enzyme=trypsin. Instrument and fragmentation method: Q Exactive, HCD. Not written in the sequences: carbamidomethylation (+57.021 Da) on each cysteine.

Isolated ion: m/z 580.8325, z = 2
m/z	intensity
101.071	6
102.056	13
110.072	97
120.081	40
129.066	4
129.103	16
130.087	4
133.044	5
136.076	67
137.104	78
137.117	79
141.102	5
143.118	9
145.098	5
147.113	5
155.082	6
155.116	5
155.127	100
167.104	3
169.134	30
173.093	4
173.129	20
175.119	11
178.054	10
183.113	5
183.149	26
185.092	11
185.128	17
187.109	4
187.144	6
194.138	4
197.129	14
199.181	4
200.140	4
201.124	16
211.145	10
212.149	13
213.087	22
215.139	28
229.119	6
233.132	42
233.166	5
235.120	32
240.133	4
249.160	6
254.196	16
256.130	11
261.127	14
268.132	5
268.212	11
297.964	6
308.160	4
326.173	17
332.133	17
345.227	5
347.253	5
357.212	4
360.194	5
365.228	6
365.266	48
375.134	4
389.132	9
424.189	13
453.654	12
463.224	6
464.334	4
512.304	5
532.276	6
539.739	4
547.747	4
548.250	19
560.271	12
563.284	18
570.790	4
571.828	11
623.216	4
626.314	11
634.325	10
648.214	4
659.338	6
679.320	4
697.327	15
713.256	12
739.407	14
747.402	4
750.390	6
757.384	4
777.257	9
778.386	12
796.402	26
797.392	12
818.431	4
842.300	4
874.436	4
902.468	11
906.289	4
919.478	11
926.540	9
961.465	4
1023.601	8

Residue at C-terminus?
Residue: lysine (K).

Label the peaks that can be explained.
110.072 = immonium H | 136.076 = immonium Y | 137.117 = y1-H2O | 155.127 = y1 | 235.120 = b2 | 268.212 = y2 | 326.173 = int. PDI | 332.133 = b3-H2O | 347.253 = y3-H2O | 365.266 = y3 | 463.224 = int. DIYA | 464.334 = y4 | 512.304 = y9 2+ | 560.271 = int. PDIYA | 571.828 = precursor-H2O 2+ | 659.338 = int. PDIYAV | 679.320 = b6-H2O | 697.327 = b6 | 778.386 = b7-H2O | 796.402 = b7 | 926.540 = y8 | 1023.601 = y9

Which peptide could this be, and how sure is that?
HPDIYAVPIK(+8.01)
Probability correct: 99%
Alternatives: -

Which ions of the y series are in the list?
y1, y2, y3, y4, y8 and y9.

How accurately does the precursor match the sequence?
The expected m/z is 580.8313, making the error +2.0 ppm.